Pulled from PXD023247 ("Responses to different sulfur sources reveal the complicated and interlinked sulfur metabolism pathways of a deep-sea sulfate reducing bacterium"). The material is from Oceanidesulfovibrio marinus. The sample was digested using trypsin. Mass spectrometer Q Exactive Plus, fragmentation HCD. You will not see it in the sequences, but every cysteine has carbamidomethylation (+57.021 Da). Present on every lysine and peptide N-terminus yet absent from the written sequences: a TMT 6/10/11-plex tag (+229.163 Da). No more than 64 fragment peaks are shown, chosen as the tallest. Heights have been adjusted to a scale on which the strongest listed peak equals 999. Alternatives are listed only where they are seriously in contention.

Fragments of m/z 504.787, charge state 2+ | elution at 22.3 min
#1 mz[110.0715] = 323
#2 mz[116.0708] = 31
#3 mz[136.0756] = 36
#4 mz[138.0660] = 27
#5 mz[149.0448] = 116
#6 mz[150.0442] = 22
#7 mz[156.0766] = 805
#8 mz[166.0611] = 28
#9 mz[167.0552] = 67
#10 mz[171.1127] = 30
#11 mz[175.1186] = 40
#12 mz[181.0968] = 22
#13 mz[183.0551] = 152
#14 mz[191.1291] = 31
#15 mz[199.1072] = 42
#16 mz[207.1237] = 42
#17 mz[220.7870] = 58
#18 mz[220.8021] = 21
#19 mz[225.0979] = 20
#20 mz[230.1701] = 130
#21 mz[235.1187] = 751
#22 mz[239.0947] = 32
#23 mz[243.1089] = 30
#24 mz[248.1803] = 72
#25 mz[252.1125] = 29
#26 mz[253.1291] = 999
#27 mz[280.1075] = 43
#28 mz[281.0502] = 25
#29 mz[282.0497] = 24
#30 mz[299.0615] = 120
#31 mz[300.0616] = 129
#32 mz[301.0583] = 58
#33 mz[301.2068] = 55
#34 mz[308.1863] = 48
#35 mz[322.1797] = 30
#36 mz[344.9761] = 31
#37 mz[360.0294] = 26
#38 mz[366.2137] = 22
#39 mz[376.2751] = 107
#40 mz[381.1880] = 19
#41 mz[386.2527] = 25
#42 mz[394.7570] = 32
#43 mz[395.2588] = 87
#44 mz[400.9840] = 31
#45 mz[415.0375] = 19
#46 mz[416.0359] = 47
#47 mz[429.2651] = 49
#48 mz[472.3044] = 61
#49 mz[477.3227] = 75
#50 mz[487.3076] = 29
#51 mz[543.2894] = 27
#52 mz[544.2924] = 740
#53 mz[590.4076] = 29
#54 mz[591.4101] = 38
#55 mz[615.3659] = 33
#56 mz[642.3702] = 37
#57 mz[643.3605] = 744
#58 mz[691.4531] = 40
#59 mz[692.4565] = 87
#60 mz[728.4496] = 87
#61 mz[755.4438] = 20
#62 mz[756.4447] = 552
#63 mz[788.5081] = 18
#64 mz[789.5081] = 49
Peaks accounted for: 156.0766 -> y1 +H, 253.1291 -> y2 +P, 366.2137 -> y3 +L, 301.2068 -> b1 +A, 429.2651 -> b2 +Q, 544.2924 -> b3 +D, 643.3605 -> b4 +V, 756.4447 -> b5 +L, 138.0660 -> y1-H2O, 235.1187 -> y2-H2O, 615.3659 -> a4, 728.4496 -> a5, 110.0715 -> immonium H, 230.1701 -> tag ion
Assignment: AQDVLPH
Reliability: 98%
Other candidates: none
PTMs: only the fixed ones | Formula: C42[13C]4H74N11[15N]O13 | Share of listed intensity explained: 70% | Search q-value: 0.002 | Neutral mass: 1007.559 Da | Termini: one end was not made by the enzyme